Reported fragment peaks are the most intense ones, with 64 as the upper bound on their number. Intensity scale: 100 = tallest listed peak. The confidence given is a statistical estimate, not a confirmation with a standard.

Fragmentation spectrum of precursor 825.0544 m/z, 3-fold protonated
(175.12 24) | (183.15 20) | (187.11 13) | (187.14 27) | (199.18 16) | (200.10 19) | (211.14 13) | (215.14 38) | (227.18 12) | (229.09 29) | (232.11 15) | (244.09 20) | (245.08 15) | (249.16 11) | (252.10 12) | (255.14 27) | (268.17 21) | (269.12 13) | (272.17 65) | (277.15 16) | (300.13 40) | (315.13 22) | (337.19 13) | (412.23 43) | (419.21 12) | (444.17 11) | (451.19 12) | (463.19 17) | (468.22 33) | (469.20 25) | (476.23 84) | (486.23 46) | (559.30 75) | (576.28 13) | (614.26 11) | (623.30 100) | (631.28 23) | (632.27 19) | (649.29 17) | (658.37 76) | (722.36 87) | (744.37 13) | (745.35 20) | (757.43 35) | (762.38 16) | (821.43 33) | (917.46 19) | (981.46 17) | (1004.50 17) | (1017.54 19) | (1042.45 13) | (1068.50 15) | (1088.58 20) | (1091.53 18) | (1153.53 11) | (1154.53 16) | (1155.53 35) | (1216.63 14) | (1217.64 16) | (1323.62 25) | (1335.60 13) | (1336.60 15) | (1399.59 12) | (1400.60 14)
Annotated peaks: y5 (623.30), y6 (722.36), y4 (476.23), y6-CH4SO (658.37), y5-CH4SO (559.30), y2 (272.17), b5 (486.23), y4-CH4SO (412.23), int(NNA) (300.13), y10 (1155.53), y7-CH4SO (757.43), y7 (821.43), b5-H2O (468.22), int(NN) (229.09), y2-NH3 (255.14), b5-NH3 (469.20), y1 (175.12), b6-H2O (631.28), int(AQD) (315.13), int(QD) (244.09), b7-NH3 (745.35), b6-NH3 (632.27), y8-CH4SO (917.46), int(AQ) (200.10), y10-CH4SO (1091.53), y9-CH4SO (1004.50), int(NNAY) (463.19), y8 (981.46), b6 (649.29), int(II-CO) (199.18), int(YI) (277.15), b7 (762.38), int(DE) (245.08), y9 (1068.50), y12-CH4SO 13C (1336.60), y12 13C (1400.60), b7-H2O (744.37), y12-CH4SO (1335.60), b2 (187.11), int(II) (227.18), y3 (419.21), y12 (1399.59), int(AQDE) (444.17), int(YI-CO) (249.16)
Best match: SVNNAYIIAQDESSC(cam)VVFGM(ox)PR, probability 99%
Mods: carbamidomethylation on C15 and oxidation on M20; Elemental formula: C105H165N29O36S2; Calculated monoisotopic mass: 2472.1413 Da; Error: +0.0 ppm; Matched intensity: 79%; Bonds covered: 15 of 21; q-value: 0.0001; Species: Acetivibrio thermocellus

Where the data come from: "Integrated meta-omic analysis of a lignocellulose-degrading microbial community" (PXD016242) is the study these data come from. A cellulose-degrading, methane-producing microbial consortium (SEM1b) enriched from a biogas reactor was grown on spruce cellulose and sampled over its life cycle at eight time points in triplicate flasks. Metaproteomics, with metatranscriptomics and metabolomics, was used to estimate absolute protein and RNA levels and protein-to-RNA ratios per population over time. Sample conditions: organism: SEM1b microbial consortium (Ruminiclostridium thermocellum, Coprothermobacter proteolyticus, Methanothermobacter thermautotrophicus and others); material: cells from culture; medium: spruce cellulose medium; time: 13 h. Enzyme used for proteolysis: trypsin. Mass spectrometer Q Exactive, fragmentation HCD.